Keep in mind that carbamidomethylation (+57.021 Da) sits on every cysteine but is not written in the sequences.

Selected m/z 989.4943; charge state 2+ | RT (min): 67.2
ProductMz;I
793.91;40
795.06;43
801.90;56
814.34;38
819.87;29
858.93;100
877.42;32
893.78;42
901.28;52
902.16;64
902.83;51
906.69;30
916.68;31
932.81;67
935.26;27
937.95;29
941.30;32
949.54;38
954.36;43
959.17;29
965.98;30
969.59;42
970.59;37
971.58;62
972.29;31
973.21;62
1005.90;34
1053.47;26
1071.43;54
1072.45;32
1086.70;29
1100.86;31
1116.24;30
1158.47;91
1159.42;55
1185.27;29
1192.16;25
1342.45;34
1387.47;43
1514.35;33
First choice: no confident match
Measured neutral mass: 1976.974 Da

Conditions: enzyme=trypsin. Note that fragmentation was by CID. Fragment m/z values are accurate only to about 0.5.